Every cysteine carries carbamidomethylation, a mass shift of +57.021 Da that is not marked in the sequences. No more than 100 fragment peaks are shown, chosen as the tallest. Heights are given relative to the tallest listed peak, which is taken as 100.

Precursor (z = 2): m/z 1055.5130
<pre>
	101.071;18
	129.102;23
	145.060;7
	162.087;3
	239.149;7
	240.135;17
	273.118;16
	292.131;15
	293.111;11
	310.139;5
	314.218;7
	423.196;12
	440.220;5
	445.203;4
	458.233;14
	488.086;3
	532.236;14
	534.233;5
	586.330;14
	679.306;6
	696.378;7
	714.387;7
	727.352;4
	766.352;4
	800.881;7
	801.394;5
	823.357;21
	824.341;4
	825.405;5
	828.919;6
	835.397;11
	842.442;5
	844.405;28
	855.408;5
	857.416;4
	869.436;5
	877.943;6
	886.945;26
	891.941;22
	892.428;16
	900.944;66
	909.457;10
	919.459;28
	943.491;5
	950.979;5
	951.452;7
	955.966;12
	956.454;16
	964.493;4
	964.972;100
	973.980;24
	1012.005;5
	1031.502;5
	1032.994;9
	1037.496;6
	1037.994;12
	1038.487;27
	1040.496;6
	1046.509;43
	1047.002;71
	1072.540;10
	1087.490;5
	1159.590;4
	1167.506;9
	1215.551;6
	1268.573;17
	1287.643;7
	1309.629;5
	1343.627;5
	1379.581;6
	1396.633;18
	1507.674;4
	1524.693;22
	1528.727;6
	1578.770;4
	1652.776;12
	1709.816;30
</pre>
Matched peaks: nothing assigned
Leading candidate: no confident match
Measured neutral mass: 2109.011 Da

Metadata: The sample is from Homo sapiens. Hypotonic sperm lysis, reduction/alkylation, HCl acid extraction and TCA precipitation of protamines; SDS-PAGE protamine 1/2 bands digested with trypsin, chymotrypsin or elastase; nanoLC C18 30 min gradient, Orbitrap Fusion Lumos data-dependent MS/MS. Experimental condition: material: sperm; extract: acid-extracted protamines, gel bands of protamine 1 and 2. Digestion protease: chymotrypsin. Instrument of acquisition: Orbitrap Fusion Lumos.